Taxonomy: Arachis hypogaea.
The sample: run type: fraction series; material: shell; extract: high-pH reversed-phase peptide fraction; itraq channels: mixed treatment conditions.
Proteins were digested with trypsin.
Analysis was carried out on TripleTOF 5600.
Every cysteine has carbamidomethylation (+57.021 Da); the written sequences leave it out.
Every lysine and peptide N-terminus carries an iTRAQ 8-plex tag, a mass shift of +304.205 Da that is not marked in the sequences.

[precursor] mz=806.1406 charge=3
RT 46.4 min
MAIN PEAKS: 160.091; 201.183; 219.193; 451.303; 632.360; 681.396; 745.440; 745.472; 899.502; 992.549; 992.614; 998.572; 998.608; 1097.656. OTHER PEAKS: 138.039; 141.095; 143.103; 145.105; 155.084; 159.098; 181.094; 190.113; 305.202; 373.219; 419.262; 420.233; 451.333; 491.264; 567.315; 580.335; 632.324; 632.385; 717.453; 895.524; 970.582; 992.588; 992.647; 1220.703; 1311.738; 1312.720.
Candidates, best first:
* NVNLPGVVVDLPTLTEK, probability 99%
PTMs: only the fixed ones
Chemical formula: C95[13C]14H186N26[15N]2O32
Monoisotopic mass: 2415.4198 Da
Neutral mass: 2415.400 Da
Interpreted peaks: 745.440 b4, 632.360 b3, 681.396 y3, 998.608 b7, 1097.656 b8, 899.502 b6, 992.588 y6, 1311.738 b10, 717.453 a4, 419.262 b1, 895.524 y5, 1220.703 y8